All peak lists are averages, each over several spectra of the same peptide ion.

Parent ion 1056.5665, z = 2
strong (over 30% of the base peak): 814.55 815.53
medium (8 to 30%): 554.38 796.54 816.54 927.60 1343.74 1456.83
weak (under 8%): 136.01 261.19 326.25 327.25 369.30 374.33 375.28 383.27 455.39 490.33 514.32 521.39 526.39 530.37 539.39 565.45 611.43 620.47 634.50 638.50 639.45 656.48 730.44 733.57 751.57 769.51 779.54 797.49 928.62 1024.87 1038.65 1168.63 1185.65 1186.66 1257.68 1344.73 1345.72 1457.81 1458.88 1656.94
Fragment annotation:
- 261.19: y3 +GGK
- 374.33: y4 +I
- 620.47: y6 +MD
- 814.55: y8 +PP
- 1343.74: y13
- 1456.83: y14 +I
- 1656.94: y16 +TV
- 656.48: b7
- 796.54: y8-H2O
- 1168.63: y11-NH3
- 539.39: b6-H2O
- 638.50: b7-H2O
- 751.57: b8-H2O
- 927.60: y9 or b10
- 375.28: y4 M+1
- 815.53: y8 M+1
- 1344.73: y13 M+1
- 1457.81: y14 M+1
Top hit: GVLSVTVISAEELPPMDIGGK
Probability: 0.90
PTMs: none; Order taken from the database: G1-V5, T6-V7, S9-L13, M16-D17, G19-K21

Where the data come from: organism=Zea mays. The peptide ions were fragmented by HCD. Fragment m/z values are accurate only to about 0.5.